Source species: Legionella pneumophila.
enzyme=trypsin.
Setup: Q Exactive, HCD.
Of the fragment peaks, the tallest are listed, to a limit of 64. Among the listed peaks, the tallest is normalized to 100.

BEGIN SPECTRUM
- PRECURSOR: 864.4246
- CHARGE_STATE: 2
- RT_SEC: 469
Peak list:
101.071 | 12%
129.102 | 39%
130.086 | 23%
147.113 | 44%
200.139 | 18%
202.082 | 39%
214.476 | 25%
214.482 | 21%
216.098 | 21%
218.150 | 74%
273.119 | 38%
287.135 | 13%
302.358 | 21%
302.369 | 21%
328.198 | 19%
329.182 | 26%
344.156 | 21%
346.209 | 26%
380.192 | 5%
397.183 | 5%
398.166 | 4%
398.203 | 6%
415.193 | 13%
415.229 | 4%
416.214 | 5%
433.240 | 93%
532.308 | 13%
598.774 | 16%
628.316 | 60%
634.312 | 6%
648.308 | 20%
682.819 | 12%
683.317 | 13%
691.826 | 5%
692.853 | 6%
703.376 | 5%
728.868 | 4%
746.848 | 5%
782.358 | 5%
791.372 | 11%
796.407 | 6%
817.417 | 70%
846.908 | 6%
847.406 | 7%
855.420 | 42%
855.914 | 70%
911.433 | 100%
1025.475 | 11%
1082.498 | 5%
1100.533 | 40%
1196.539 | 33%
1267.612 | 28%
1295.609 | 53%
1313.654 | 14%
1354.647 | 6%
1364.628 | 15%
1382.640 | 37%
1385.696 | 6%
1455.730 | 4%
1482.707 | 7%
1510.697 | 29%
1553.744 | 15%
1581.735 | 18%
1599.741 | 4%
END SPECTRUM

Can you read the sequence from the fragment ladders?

The precursor ion (m/z 864.4246, charge 2+) has a neutral mass of 1726.835 Da.

y series (read from the C-terminus; start 19.018, water plus a proton):
y1 147.113: +128.095 = K
y2 218.150: +71.037 = A
y3 346.209: +128.059 = Q
y4 433.240: +87.031 = S
y5 532.308: +99.068 = V
y7 703.376: +171.068 = a gap, perhaps G + N
y8 817.417: +114.041 = N
y ion 1100.533: +283.116 = a gap, perhaps P + W
y ion 1313.654: +213.121 = a gap, perhaps G + R, or N + V
y ion 1455.730: +142.076 = perhaps A + A
Whole peptide (MH+) minus the last y ion: 272.11 = an unresolved gap

b ladder, starting at 1.007 for a proton, read from the N-terminus:
b2 202.082: +201.075 = a gap, perhaps N + S
b3 273.119: +71.037 = A
b4 344.156: +71.037 = A
b5 415.193: +71.037 = A
b7 628.316: +213.123 = a gap, perhaps G + R, or N + V
b9 796.407: +168.091 = a gap, perhaps A + P
b10 911.433: +115.026 = D
b11 1025.475: +114.042 = N
b12 1082.498: +57.023 = G
b13 1196.539: +114.041 = N
b14 1295.609: +99.070 = V
b15 1382.640: +87.031 = S
b16 1510.697: +128.057 = Q
b17 1581.735: +71.038 = A
End of the b ladder to MH+ - H2O: 128.10 = K

The steps fix [201.075 Da]AAA[213.123 Da][168.091 Da]DNGNVSQAK, where a mass stands for residues that they leave open.

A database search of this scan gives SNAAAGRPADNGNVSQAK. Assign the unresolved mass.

The gap of 201.075 is SN, calculated 201.075.
The gap of 213.123 is GR, calculated 213.123.
The gap of 168.091 is PA, calculated 168.090.
Peptide mass: 1726.835 Da (calculated).

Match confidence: confident, 99%
Explained peaks: 101.071 imm. Q, 129.102 y1-H2O, 130.086 y1-NH3, 147.113 y1, 200.139 y2-H2O, 202.082 b2, 216.098 int(SQ), 218.150 y2, 273.119 b3, 287.135 int(SQA), 328.198 y3-H2O, 329.182 y3-NH3, 344.156 b4, 346.209 y3, 397.183 b5-H2O, 398.166 b5-NH3, 415.193 b5, 415.229 y4-H2O, 416.214 y4-NH3, 433.240 y4, 532.308 y5, 598.774 b13++, 628.316 b7, 648.308 b14++, 682.819 b15-H2O++, 683.317 b15-NH3++, 691.826 b15++, 692.853 y14++, 703.376 y7, 746.848 b16-H2O++, 791.372 b17++, 796.407 b9, 817.417 y8, 855.420 precursor-H2O++, 855.914 precursor-NH3++, 911.433 b10, 1025.475 b11, 1082.498 b12, 1100.533 y11, 1196.539 b13, 1267.612 a14, 1295.609 b14, 1313.654 y13, 1354.647 a15, 1364.628 b15-H2O, 1382.640 b15, 1455.730 y15, 1482.707 a16, 1510.697 b16, 1553.744 a17, 1581.735 b17